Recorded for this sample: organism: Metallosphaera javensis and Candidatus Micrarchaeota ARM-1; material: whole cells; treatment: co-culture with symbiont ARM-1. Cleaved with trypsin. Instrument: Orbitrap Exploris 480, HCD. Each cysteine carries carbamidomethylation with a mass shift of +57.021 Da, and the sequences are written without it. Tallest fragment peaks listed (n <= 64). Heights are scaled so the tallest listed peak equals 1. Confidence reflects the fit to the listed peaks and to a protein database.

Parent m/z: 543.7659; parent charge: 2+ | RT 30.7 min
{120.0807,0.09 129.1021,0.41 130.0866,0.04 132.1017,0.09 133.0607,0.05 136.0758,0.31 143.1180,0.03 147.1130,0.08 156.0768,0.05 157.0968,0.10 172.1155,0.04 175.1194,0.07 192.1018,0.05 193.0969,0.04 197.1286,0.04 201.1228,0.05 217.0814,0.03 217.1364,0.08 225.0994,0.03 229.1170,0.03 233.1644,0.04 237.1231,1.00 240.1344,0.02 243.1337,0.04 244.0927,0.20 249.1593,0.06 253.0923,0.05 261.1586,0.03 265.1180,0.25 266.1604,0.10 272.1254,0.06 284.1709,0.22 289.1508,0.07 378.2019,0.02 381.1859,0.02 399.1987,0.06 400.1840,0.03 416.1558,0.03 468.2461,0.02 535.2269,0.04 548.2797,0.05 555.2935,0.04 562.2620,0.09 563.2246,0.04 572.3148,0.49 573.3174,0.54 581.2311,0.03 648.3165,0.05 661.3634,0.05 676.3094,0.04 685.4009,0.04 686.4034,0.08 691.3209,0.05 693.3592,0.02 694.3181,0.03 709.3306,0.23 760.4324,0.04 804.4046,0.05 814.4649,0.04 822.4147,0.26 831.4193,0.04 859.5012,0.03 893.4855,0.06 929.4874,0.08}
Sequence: TYLFYDHK (prob. 99%)
Matched intensity: 54%
Bonds covered: 6 of 7
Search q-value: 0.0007
Observed mass: 1085.517 Da
Order not shown by the fragments: T1-Y2
Peak labels:
{120.0807,0.09(imm. F) 129.1021,0.41(y1-H2O) 130.0866,0.04(y1-NH3) 132.1017,0.09(unassigned) 133.0607,0.05(unassigned) 136.0758,0.31(imm. Y) 143.1180,0.03(unassigned) 147.1130,0.08(y1) 156.0768,0.05(unassigned) 157.0968,0.10(unassigned) 172.1155,0.04(unassigned) 175.1194,0.07(unassigned) 192.1018,0.05(unassigned) 193.0969,0.04(unassigned) 197.1286,0.04(unassigned) 201.1228,0.05(unassigned) 217.0814,0.03(unassigned) 217.1364,0.08(unassigned) 225.0994,0.03(int(DH-CO)) 229.1170,0.03(unassigned) 233.1644,0.04(int(LF-CO)) 237.1231,1.00(a2) 240.1344,0.02(unassigned) 243.1337,0.04(unassigned) 244.0927,0.20(unassigned) 249.1593,0.06(unassigned) 253.0923,0.05(int(DH)) 261.1586,0.03(int(LF)) 265.1180,0.25(b2) 266.1604,0.10(y2-H2O) 272.1254,0.06(unassigned) 284.1709,0.22(y2) 289.1508,0.07(unassigned) 378.2019,0.02(b3) 381.1859,0.02(y3-H2O) 399.1987,0.06(y3) 400.1840,0.03(unassigned) 416.1558,0.03(int(YDH)) 468.2461,0.02(unassigned) 535.2269,0.04(unassigned) 548.2797,0.05(unassigned) 555.2935,0.04(unassigned) 562.2620,0.09(y4) 563.2246,0.04(int(FYDH)) 572.3148,0.49(unassigned) 573.3174,0.54(unassigned) 581.2311,0.03(unassigned) 648.3165,0.05(unassigned) 661.3634,0.05(unassigned) 676.3094,0.04(unassigned) 685.4009,0.04(unassigned) 686.4034,0.08(unassigned) 691.3209,0.05(y5-H2O) 693.3592,0.02(unassigned) 694.3181,0.03(unassigned) 709.3306,0.23(y5) 760.4324,0.04(unassigned) 804.4046,0.05(y6-H2O) 814.4649,0.04(unassigned) 822.4147,0.26(y6) 831.4193,0.04(unassigned) 859.5012,0.03(unassigned) 893.4855,0.06(unassigned) 929.4874,0.08(unassigned)}